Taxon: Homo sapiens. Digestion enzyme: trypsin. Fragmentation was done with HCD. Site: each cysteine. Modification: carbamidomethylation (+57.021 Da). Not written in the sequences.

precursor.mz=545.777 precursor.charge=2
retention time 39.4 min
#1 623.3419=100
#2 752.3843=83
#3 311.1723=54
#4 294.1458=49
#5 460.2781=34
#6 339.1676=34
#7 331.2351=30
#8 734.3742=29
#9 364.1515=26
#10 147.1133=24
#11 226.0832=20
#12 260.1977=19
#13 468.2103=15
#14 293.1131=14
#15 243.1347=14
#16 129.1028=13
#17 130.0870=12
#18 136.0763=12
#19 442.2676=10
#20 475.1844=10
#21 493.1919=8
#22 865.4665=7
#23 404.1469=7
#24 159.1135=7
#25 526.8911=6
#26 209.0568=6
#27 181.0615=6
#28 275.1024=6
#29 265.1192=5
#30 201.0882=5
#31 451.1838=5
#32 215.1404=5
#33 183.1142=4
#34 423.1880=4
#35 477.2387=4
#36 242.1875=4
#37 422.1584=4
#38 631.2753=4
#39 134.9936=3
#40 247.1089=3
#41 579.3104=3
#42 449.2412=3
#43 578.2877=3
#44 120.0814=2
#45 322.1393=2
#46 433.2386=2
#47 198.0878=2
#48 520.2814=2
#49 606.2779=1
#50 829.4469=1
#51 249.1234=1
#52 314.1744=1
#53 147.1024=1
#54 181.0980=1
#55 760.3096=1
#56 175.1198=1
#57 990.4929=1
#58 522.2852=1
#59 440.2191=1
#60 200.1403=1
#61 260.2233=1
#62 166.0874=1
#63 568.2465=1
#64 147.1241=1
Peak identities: y1 (147.1133), y2 (260.1977), y3 (331.2351), y4 (460.2781), y5 (623.3419), y6 (752.3843), y7 (865.4665), y7 2+ (433.2386), b2 (226.0832), b3 (339.1676), b4 (468.2103), b5 (631.2753), y1-H2O (129.1028), y1-NH3 (130.0870), y2-H2O (242.1875), y4-H2O (442.2676), y6-H2O (734.3742), b2-NH3 (209.0568), b3-NH3 (322.1393), b4-NH3 (451.1838), a2 (198.0878), a3 (311.1723), int EA (201.0882), int IE-CO (215.1404), int IE (243.1347), int EY-CO (265.1192), int EY-H2O (275.1024), int EY (293.1131), int EAL (314.1744), int YEA (364.1515), int EYE-H2O (404.1469), int EYE (422.1584), int YEAL (477.2387), int EYEA (493.1919), immonium Y (136.0763)
Candidates: {"(-17.03)-QNIEYEALK": "99%"}
Protein match: Intraflagellar transport protein 74 homolog (IFT74, Q96LB3)
Organism: Homo sapiens
Observed mass: 1089.539 Da
Order not shown by the fragments: Q1-N2